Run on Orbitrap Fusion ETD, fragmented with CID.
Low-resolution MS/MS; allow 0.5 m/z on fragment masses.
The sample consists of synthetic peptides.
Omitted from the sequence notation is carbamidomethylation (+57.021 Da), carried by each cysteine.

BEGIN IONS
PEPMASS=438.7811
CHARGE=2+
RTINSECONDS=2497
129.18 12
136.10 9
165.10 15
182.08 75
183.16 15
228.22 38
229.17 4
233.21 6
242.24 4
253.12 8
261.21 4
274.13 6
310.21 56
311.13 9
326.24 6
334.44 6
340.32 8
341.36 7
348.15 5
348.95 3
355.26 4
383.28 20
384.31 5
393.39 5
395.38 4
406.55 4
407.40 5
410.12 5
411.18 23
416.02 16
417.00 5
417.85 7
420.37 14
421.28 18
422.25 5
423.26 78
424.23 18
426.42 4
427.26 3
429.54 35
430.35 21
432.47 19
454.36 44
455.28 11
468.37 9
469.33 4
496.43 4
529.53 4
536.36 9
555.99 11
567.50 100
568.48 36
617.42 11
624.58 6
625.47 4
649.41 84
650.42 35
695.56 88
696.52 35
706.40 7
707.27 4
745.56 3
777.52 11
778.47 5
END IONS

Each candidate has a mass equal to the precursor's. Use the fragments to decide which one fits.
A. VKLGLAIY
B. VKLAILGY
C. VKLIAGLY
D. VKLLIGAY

It's D: VKLLIGAY. Count the b and y ions that match: 8 for A, 8 for B, 10 for C and 14 for D.

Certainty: confident, 99%
Marked peaks:
ion	m/z
b5	567.50
b7	695.56
y6	649.41
y4	423.26
y1	182.08
y3	310.21
b4	454.36
b2	228.22
b5 13C	568.48
precursor-H2O++	429.54
y6 13C	650.42
b7 13C	696.52
y4 13C	424.23
y1-NH3	165.10
b4 13C	455.28
y7	777.52
y5	536.36
imm(Y)	136.10
y2	253.12
b6	624.58
y7 13C	778.47
a4	426.42